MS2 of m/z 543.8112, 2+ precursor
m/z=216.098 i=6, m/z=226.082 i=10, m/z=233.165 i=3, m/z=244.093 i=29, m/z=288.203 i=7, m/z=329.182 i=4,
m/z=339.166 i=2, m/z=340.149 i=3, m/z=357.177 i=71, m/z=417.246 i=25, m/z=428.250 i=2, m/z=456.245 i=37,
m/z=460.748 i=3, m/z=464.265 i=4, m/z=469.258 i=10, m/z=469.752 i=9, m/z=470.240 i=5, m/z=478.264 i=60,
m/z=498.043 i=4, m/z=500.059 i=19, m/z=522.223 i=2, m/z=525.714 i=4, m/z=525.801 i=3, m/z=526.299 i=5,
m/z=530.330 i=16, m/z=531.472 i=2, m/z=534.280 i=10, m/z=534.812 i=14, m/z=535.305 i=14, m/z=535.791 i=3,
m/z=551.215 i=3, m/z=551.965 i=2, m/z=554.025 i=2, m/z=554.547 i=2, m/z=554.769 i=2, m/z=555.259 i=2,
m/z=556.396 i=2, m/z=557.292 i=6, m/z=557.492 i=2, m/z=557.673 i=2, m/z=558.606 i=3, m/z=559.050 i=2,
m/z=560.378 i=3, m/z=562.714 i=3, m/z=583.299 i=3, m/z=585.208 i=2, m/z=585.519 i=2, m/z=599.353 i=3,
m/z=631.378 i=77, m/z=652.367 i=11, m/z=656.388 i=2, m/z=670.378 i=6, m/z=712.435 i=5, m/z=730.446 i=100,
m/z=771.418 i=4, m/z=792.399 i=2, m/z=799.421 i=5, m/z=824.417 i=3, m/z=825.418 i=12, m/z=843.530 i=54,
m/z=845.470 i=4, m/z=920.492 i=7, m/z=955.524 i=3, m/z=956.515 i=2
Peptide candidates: {"NEIVTLERL": 0.50, "NEIVTIERL": 0.50}
The I/L forms fit the peaks equally well.
Fragment annotation under the best match: a(2) 216.098 | b(2)-H2O 226.082 | b(2) 244.093 | y(2) 288.203 | a(3) 329.182 | b(3)-H2O 339.166 | b(3)-NH3 340.149 | b(3) 357.177 | y(3) 417.246 | a(4) 428.250 | b(4) 456.245 | b(8)-H2O^2 469.258 | b(8)-NH3^2 469.752 | b(8)^2 478.264 | y(4) 530.330 | parent-H2O^2 534.812 | b(5) 557.292 | y(5) 631.378 | b(6)-H2O 652.367 | b(6) 670.378 | y(6)-H2O 712.435 | y(6) 730.446 | b(7) 799.421 | y(7) 843.530 | b(8) 955.524

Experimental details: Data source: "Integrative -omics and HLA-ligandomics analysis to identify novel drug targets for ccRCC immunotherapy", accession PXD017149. Organism: Homo sapiens. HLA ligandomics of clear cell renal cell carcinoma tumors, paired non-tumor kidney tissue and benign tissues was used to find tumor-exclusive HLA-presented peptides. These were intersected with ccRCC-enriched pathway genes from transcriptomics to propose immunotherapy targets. Sample conditions: material: tumor tissue; clinical group: clear cell renal cell carcinoma; extract: HLA class I peptides (W6/32 immunoprecipitation). Keep in mind that nobody digested this sample with a protease before measuring it. Fragmentation was carried out by CID, with LTQ Orbitrap as the instrument.